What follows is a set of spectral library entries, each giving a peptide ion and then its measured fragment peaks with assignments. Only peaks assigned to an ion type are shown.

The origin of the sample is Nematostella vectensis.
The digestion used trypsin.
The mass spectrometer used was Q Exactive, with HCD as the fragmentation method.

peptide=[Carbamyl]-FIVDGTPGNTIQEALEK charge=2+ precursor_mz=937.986
• 129.1028,11 [y1-H2O]
• 147.1130,6 [y1]
• 163.0874,19 [a1]
• 185.1657,6 [int(IV-CO)]
• 191.0822,59 [b1]
• 213.1601,5 [int(IV)]
• 243.1342,3 [int(LE)]
• 274.1034,3 [int(DGT)]
• 276.1715,7 [a2]
• 304.1665,100 [b2]
• 328.1877,11 [int(IVD)]
• 373.1738,6 [int(VDGT)]
• 389.2411,3 [y3]
• 403.2356,30 [b3]
• 460.2772,6 [y4]
• 518.2617,7 [b4]
• 575.2855,7 [b5]
• 589.3201,6 [y5]
• 600.3230,11 [y11++]
• 717.3755,8 [y6]
• 830.4606,3 [y7]
• 931.5027,3 [y8]
• 1102.5740,3 [y10]
• 1181.6146,5 [y11-H2O]
• 1199.6305,84 [y11]
• 1339.6860,3 [y13-H2O]
• 1357.7050,11 [y13]
• 1454.7212,5 [y14-H2O]
• 1455.6978,6 [y14-NH3]
• 1472.7379,13 [y14]
Assignment confidence: probable

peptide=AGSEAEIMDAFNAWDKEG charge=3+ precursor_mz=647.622
• 159.0921,100 [immonium W]
• 187.0723,50 [y2-H2O]
• 216.0983,11 [b3]
• 318.1133,12 [int(MDA)]
• 327.1322,27 [b4-H2O]
• 333.1825,50 [y3]
• 345.1422,27 [b4]
• 360.1618,11 [int(IMD)]
• 373.1754,11 [int(DKE)]
• 398.1691,11 [b5-H2O]
• 416.1828,10 [b5]
• 448.2065,66 [y4]
• 527.2126,35 [b6-H2O]
• 545.2224,37 [b6]
• 559.2549,30 [int(WDKE)]
• 634.2840,75 [y5]
• 640.2979,10 [b7-H2O]
• 658.3050,30 [b7]
• 705.3230,35 [y6]
• 802.3467,12 [y7-NH3]
• 819.3752,37 [y7]
• 904.3761,25 [b9]
• 966.4319,11 [y8]
• 975.4155,10 [b10]
Assignment confidence: secure

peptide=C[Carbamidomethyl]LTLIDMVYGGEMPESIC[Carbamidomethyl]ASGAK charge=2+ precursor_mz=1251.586
• 246.1277,31 [a2]
• 274.1231,51 [b2]
• 275.1725,19 [y3]
• 357.1601,74 [b3-H2O]
• 362.2039,26 [y4]
• 375.1714,73 [b3]
• 433.2421,20 [y5]
• 443.2479,14 [int(TLID)]
• 470.2459,55 [b4-H2O]
• 488.2557,33 [b4]
• 593.2715,58 [y6]
• 601.3376,19 [b5]
• 706.3565,20 [y7]
• 793.3893,27 [y8]
• 847.4047,14 [b7]
• 928.4564,12 [b8-H2O]
• 946.4777,19 [b8]
• 1019.4855,100 [y10]
• 1150.5249,35 [y11]
• 1279.5585,12 [y12]
• 1336.5951,28 [y13]
• 1393.6125,79 [y14]
• 1556.6821,83 [y15]
• 1557.6829,91 [y15 isotope]
• 1655.7422,26 [y16]
• 1656.7498,29 [y16 isotope]
Assignment confidence: secure

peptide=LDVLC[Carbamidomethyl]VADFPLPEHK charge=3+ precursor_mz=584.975
• 129.1029,77 [y1-H2O]
• 133.0437,17 [immonium C(cam)]
• 147.1134,15 [y1]
• 201.1241,47 [a2]
• 229.1191,61 [b2]
• 266.1622,11 [y2-H2O]
• 284.1727,33 [y2]
• 328.1880,37 [b3]
• 360.7070,13 [y6++]
• 364.1625,12 [int(PEH)]
• 373.1919,18 [int(VLC[Carbamidomethyl])]
• 446.1724,21 [int(C[Carbamidomethyl]VAD)]
• 488.2173,10 [int(DVLC[Carbamidomethyl])]
• 492.2579,11 [y4-H2O]
• 510.2692,100 [y4]
• 601.3010,12 [b5]
• 623.3501,25 [y5]
• 720.4065,77 [y6]
• 867.4776,27 [y7]
• 886.4395,10 [b8]
• 982.5031,22 [y8]
• 1053.5400,33 [y9]
• 1152.6161,13 [y10]
Assignment confidence: secure